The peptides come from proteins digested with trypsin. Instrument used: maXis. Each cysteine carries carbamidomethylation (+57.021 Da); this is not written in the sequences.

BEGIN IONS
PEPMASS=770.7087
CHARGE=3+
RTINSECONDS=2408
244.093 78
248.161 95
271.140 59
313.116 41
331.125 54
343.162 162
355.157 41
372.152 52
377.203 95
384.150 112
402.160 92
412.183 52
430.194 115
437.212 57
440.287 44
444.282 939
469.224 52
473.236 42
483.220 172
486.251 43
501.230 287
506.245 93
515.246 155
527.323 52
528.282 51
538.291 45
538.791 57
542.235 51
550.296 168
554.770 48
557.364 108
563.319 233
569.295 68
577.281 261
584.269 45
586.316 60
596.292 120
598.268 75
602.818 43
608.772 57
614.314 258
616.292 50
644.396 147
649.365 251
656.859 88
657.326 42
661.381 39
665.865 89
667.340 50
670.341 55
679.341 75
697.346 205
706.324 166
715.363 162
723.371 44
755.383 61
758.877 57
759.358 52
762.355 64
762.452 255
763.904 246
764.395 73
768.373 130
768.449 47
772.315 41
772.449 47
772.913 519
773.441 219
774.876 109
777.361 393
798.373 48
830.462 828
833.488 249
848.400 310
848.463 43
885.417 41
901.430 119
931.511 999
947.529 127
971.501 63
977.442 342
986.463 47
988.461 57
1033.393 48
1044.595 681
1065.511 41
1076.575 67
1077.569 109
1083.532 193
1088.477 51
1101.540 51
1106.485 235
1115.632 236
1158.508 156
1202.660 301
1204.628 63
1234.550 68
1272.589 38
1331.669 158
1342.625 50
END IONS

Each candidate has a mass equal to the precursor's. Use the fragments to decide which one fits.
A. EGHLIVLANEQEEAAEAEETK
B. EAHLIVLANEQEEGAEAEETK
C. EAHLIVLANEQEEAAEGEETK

(A)

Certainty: 0.95
Peaks accounted for: y_2 (248.161) | y_3 (377.203) | y_4 (506.245) | y_5 (577.281) | y_6 (706.324) | y_7 (777.361) | y_8 (848.400) | y_9 (977.442) | y_10 (1106.485) | y_11 (1234.550) | b_4 (437.212) | b_5 (550.296) | b_6 (649.365) | b_7 (762.452) | b_8 (833.488) | b_9 (947.529) | b_10 (1076.575) | b_10++ (538.791) | b_11 (1204.628) | b_11++ (602.818) | b_12++ (667.340) | y_7-H2O (759.358) | y_10-H2O (1088.477) | y_11-H2O++ (608.772) | int. AAEA (343.162) | int. NEQ (372.152)